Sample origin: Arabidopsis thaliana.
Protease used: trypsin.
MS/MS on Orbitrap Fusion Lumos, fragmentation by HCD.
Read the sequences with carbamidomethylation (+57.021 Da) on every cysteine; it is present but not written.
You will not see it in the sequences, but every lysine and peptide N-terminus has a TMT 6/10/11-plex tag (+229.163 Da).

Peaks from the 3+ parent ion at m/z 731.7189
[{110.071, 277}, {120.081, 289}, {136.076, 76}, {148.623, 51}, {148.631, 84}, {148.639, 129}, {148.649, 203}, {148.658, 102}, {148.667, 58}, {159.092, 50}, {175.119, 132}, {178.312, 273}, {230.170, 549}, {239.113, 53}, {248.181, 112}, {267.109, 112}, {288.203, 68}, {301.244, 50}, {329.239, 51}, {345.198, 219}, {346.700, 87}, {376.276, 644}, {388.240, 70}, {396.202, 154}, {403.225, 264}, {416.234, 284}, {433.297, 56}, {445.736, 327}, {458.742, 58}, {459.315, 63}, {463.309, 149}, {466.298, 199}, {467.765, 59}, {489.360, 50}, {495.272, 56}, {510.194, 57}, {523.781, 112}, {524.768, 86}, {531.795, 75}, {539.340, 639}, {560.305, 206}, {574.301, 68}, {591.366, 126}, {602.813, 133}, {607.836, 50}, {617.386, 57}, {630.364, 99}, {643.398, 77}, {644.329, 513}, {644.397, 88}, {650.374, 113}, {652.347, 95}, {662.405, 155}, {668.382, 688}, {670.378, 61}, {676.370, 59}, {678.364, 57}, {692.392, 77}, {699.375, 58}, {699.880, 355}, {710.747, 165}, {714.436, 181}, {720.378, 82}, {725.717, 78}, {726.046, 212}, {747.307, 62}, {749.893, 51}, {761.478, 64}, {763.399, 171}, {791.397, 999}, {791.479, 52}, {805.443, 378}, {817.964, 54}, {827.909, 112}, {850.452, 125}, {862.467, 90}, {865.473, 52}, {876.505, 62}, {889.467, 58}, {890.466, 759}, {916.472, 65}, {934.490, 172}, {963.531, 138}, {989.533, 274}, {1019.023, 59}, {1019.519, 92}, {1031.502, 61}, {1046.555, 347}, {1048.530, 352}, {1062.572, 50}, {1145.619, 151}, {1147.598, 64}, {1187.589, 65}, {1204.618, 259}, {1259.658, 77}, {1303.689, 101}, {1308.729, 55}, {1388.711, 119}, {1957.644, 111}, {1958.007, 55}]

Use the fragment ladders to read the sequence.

Charge 3+ and m/z 731.7189 put the neutral mass of the precursor at 2192.135 Da.

The y series is read from the C-terminus and starts from water plus a proton (19.018):
y1 376.276: +357.258 = K(+229.16)
y2 539.340: +163.064 = Y
y3 668.382: +129.042 = E
y4 805.443: +137.061 = H
y5 934.490: +129.047 = E
y6 1048.530: +114.040 = N
y7 1147.598: +99.068 = V
y8 1204.618: +57.020 = G
y9 1303.689: +99.071 = V
From the final y ion to the whole peptide (MH+): 889.45 = a gap that this step does not resolve

b series read N-terminus first; origin at a proton (1.007):
b1 345.198: +344.191 = D with the terminal +229.16
b2 416.234: +71.036 = A
b4 644.329: +228.095 = a gap, perhaps D + L/I, or E + V, or M + P, or N + N
b5 791.397: +147.068 = F
b6 890.466: +99.069 = V
b7 989.533: +99.067 = V
b8 1046.555: +57.022 = G
b9 1145.619: +99.064 = V
b10 1259.658: +114.039 = N
b11 1388.711: +129.053 = E

The steps fix DA<228.095>FVVGVNEHEYK, where a mass stands for residues that they leave open.

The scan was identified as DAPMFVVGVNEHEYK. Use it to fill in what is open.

PM accounts for the 228.095 gap (calc. 228.093).
Peptide mass: 2192.134 Da (calculated).

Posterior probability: 99%
Identified fragments: {"791.397": "b5", "890.466": "b6", "668.382": "y3", "376.276": "y1", "539.340": "y2", "230.170": "whole tag", "644.329": "b4", "805.443": "y4", "1048.530": "y6", "1046.555": "b8", "120.081": "F immonium", "416.234": "b2", "110.071": "H immonium", "989.533": "b7", "403.225": "y4^2", "1204.618": "y8", "345.198": "b1", "726.046": "prec-NH3^3", "934.490": "y5", "763.399": "a5", "1145.619": "b9", "602.813": "y8^2", "1388.711": "b11", "650.374": "y3-H2O", "827.909": "b13^2", "267.109": "int. EH", "1303.689": "y9", "652.347": "y9^2", "862.467": "a6", "524.768": "y6^2", "725.717": "prec-H2O^3", "1259.658": "b10", "136.076": "Y immonium", "388.240": "a2", "574.301": "y7^2", "1187.589": "y8-NH3", "916.472": "y5-H2O", "1147.598": "y7", "1031.502": "y6-NH3", "889.467": "y13^2", "458.742": "y5-H2O^2", "510.194": "int. NEHE", "495.272": "b3-H2O", "239.113": "int. EH-CO"}